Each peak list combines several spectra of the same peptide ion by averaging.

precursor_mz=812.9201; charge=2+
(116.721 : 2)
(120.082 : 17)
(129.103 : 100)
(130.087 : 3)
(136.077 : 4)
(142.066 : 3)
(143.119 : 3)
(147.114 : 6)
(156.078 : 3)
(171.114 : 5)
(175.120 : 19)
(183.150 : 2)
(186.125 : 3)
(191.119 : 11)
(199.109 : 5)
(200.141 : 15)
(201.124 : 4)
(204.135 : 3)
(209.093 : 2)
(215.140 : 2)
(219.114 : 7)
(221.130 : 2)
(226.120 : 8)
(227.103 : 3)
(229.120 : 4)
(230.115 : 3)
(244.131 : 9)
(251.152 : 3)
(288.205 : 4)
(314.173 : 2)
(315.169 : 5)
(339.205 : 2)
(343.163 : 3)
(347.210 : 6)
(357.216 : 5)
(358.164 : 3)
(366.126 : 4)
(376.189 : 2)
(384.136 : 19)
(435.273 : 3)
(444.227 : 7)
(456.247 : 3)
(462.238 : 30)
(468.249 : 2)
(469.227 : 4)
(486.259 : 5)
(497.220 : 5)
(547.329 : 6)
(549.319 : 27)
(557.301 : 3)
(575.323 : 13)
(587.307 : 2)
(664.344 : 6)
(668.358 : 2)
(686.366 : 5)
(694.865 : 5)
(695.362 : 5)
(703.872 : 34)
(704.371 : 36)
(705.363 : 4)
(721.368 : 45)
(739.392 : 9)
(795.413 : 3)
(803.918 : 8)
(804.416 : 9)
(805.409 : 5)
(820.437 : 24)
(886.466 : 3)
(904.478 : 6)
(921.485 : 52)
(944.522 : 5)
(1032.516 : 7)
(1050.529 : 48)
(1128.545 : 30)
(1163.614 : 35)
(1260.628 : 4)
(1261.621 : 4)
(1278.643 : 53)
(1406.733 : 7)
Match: FAKDLETVGDNFLR
Certainty: very strong
Mods: none; Molecular formula: C73H113N19O23; Cleavages seen: 13 of 13; Order not shown by the fragments: none
Peak assignments: 175.120 -> y1; 288.205 -> y2; 435.273 -> y3; 549.319 -> y4; 664.344 -> y5; 721.368 -> y6; 820.437 -> y7; 921.485 -> y8; 1050.529 -> y9; 1163.614 -> y10; 1278.643 -> y11; 1406.733 -> y12; 703.872 -> y12 2+; 739.392 -> y13 2+; 219.114 -> b2; 347.210 -> b3; 462.238 -> b4; 575.323 -> b5; 704.371 -> b6; 805.409 -> b7; 904.478 -> b8; 1032.516 -> y9-H2O; 1260.628 -> y11-H2O; 1261.621 -> y11-NH3; 694.865 -> y12-H2O 2+; 695.362 -> y12-NH3 2+; 444.227 -> b4-H2O; 886.466 -> b8-H2O; 191.119 -> a2; 547.329 -> a5; 803.918 -> precursor-H2O 2+; 804.416 -> precursor-NH3 2+; 200.141 -> internal AK; 201.124 -> internal TV; 229.120 -> internal DL; 244.131 -> internal KD; 315.169 -> internal AKD; 357.216 -> internal KDL; 358.164 -> internal DLE; 486.259 -> internal KDLE; 120.082 -> immonium F; 705.363 -> b6 isotope

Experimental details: Sampled organism(s): Escherichia coli. Frag. method: HCD.